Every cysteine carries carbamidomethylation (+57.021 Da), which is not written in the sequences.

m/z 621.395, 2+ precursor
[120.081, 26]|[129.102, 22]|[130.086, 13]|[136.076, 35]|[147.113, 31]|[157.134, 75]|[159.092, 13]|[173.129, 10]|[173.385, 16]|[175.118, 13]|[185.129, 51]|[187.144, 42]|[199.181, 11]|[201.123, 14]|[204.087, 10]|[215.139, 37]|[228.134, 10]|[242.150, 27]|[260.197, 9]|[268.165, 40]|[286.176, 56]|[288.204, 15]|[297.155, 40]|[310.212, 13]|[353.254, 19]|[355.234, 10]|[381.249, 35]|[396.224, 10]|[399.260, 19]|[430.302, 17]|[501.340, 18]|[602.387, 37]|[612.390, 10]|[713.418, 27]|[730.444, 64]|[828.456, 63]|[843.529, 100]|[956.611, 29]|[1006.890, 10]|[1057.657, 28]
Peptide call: ALTLLQTAGLLK
Estimated confidence: secure, 99%
Mods: none
Monoisotopic mass: 1240.7755 Da
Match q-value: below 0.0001
Observed mass: 1240.775 Da
Peaks accounted for:
y1 +K	147.113
y2 +L	260.197
y4 +GL	430.302
y5 +A	501.340
y6 +T	602.387
y7 +Q	730.444
y8 +L	843.529
y9 +L	956.611
y10 +T	1057.657
b2 +AL	185.129
b3 +T	286.176
b4 +L	399.260
y1-H2O	129.102
y1-NH3	130.086
y7-NH3	713.418
b3-H2O	268.165
b4-H2O	381.249
a2	157.134
p-H2O^2	612.390
internal LT-CO	187.144
internal LT	215.139
internal LQ	242.150
internal LLQ	355.234

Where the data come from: The digesting enzyme was trypsin. The instrument in this experiment was Orbitrap Fusion; ions were fragmented by HCD.